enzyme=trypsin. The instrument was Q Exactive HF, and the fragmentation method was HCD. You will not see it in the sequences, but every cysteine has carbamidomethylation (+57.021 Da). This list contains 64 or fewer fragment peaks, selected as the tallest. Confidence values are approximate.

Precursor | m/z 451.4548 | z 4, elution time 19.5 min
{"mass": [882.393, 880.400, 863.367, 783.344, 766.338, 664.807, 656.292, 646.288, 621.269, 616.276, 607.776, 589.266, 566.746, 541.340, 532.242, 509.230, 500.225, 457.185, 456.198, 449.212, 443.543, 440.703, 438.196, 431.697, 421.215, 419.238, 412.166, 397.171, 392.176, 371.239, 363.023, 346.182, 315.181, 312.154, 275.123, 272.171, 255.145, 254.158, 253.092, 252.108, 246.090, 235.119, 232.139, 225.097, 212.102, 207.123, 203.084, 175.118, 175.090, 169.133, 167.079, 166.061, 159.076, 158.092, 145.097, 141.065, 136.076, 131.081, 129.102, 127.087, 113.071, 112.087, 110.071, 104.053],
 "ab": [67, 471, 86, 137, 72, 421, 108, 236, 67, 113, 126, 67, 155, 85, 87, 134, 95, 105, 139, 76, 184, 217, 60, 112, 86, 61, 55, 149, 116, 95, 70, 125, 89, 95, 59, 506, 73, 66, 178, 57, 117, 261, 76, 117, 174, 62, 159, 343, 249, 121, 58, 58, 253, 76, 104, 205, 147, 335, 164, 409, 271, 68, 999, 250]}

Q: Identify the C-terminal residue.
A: The residue is asparagine (N).

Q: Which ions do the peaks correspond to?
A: 346.18 y(3), 532.24 y(5), 589.27 y(6), 646.29 y(7), 783.34 y(8), 392.18 y(8)^2+, 880.40 y(9), 440.70 y(9)^2+, 509.23 y(10)^2+, 566.75 y(11)^2+, 616.28 y(12)^2+, 443.54 y(13)^3+, 159.08 b(2), 607.78 b(12)^2+, 863.37 y(9)-17, 431.70 y(9)-18^2+, 500.23 y(10)-18^2+, 141.07 b(2)-18, 212.10 b(3)-18, 457.19 b(5)-18, 131.08 a(2), 175.09 int AM-28, 203.08 int AM, 207.12 int HP-28, 225.10 int DH-28, 235.12 int HP, 246.09 int MN, 252.11 int HGG, 253.09 int DH, 312.15 int PVD, 449.21 int PVDH, 104.05 immonium M, 110.07 immonium H, 112.09 immonium R-17

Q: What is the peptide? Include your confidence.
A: GTAMNPVDHPHGGGEGRN
Reliability: 0.99